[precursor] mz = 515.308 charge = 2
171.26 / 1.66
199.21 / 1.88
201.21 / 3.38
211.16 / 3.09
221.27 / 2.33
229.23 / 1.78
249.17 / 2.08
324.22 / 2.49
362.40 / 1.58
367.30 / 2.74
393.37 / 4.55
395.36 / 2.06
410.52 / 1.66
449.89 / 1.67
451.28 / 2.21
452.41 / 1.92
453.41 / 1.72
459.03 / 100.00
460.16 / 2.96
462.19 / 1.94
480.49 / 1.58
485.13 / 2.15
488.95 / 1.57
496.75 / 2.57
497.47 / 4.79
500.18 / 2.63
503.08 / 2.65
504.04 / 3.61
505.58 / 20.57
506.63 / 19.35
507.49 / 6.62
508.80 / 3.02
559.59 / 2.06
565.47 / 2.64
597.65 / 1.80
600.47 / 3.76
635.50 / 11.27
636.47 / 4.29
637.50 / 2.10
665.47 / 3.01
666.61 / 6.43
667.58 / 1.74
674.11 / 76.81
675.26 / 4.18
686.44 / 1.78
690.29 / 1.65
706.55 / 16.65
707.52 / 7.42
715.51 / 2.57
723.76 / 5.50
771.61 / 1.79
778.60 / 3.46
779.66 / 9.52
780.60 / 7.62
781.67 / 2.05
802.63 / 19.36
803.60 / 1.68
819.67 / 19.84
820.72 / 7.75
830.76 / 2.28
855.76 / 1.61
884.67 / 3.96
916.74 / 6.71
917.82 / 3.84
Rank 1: IPLAELFAR (almost certain, 99%)
Modifications: none
Formula: C49H80N12O12
Theoretical neutral mass: 1028.6019 Da
Cleavages seen: 5 of 8
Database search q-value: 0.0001
Neutral mass: 1028.601 Da
Stretches of unproven order: E5-L6, F7-R9
Peaks accounted for:
y(3) 393.37
b(4) 395.36
y(8) 2+ 459.03
y(5) 635.50
y(5) 13C 636.47
b(6) 637.50
y(6) 706.55
y(6) 13C 707.52
y(7)-NH3 802.63
y(7)-NH3 13C 803.60
y(7) 819.67
y(7) 13C 820.72
y(8) 916.74
y(8) 13C 917.82

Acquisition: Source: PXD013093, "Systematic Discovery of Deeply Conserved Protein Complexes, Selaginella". Species: Selaginella moellendorffii. The sample: run type: fraction series; material: green tissue; extract: native protein extract, size exclusion chromatography; fraction: SEC fraction 20. Proteins were subjected to digestion with trypsin. The spectra were recorded on Orbitrap Fusion Lumos. The fragment scans are low resolution (about ±0.5 m/z).